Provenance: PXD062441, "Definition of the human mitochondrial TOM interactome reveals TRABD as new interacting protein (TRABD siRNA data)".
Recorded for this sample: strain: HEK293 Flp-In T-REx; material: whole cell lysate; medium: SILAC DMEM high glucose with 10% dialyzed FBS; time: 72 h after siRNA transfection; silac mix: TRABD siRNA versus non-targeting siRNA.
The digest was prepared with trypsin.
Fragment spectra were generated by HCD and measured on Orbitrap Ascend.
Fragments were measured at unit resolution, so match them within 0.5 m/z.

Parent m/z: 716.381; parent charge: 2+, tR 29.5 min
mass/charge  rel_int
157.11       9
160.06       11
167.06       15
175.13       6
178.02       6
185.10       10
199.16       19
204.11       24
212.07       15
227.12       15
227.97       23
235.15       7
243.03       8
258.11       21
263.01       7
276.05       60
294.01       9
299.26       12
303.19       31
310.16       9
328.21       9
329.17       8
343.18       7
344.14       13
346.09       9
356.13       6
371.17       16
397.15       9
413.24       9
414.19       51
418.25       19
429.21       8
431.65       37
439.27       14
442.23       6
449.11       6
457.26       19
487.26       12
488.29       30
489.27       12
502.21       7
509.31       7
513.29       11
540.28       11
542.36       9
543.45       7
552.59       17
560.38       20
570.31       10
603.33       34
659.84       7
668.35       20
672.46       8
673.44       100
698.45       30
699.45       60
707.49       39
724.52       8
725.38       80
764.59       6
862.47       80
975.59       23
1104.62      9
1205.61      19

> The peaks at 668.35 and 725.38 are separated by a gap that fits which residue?
Here the gap is 57.03, a match for glycine (G) with its residue mass of 57.02.

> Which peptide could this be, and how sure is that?
LLTEIHGGAGGPSGR(+10) (99%)

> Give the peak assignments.
y1-H2O 167.06, y1 185.10, a2 199.16, b2 227.12, b3-H2O 310.16, b3 328.21, y3 329.17, a4 429.21, y10^2+ 431.65, b4-H2O 439.27, b4 457.26, y11^2+ 488.29, y6 540.28, a5 542.36, b5 570.31, y13^2+ 603.33, y14^2+ 659.84, y8 668.35, y9 725.38, b7 764.59, y10 862.47, y11 975.59, y12 1104.62, y13 1205.61

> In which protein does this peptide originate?
Ubiquitin-conjugating enzyme E2 S (UBE2S, Q16763), residues 150 to 164.

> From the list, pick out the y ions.
y1, y3, y6, y8, y9, y10, y11, y12, y13 and y14.

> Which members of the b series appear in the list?
b2, b3, b4, b5 and b7.

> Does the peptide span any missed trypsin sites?
No missed sites.